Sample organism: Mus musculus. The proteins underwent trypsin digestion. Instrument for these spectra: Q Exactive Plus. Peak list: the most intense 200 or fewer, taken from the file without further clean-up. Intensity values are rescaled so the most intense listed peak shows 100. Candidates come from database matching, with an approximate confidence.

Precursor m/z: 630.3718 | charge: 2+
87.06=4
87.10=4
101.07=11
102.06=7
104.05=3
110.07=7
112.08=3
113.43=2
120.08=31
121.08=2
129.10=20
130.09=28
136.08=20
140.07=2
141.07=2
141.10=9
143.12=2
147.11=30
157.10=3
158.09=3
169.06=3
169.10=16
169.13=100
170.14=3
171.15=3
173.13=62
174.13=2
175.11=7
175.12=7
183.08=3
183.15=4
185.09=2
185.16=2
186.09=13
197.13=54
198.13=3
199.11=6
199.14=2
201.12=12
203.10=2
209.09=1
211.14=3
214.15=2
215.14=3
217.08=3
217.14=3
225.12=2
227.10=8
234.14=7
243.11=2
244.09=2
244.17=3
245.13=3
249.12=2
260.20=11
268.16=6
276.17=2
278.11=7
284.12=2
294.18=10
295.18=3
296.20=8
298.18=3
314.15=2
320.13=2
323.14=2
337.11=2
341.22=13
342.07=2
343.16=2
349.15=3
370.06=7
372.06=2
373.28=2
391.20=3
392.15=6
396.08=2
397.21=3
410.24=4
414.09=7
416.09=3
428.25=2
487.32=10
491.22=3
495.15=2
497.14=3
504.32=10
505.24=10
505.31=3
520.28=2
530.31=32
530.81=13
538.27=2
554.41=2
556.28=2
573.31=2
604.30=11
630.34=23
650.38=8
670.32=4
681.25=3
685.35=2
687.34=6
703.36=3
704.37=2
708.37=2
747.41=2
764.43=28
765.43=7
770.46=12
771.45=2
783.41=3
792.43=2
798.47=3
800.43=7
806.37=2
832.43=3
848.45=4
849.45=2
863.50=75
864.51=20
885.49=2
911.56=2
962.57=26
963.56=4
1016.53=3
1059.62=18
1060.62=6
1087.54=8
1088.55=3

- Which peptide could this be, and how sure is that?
  SLPVVNYNLLK - 99%

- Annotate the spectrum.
  87.06 imm. N, 129.10 y1-H2O+, 130.09 y1-NH3+, 136.08 imm. Y, 147.11 y1+, 173.13 a2+, 174.13 a2+ isotope, 201.12 b2+, 260.20 y2+, 296.20 internal-PVV, 298.18 b3+, 341.22 internal-NLL, 373.28 y3+, 391.20 internal-YNL, 392.15 internal-NYN, 410.24 internal-PVVN, 487.32 y4+, 491.22 internal-VNYN, 505.24 internal-NYNL, 530.31 y9++, 530.81 y9++ isotope, 573.31 internal-PVVNY, 650.38 y5+, 747.41 y6-NH3+, 764.43 y6+, 863.50 y7+, 864.51 y7+ isotope, 962.57 y8+, 1059.62 y9+, 1060.62 y9+ isotope

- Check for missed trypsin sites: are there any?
  None present.

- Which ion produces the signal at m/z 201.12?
  The peak at m/z 201.12 is the ion b2+, which here means the first 2 residues (SL), charge 1+.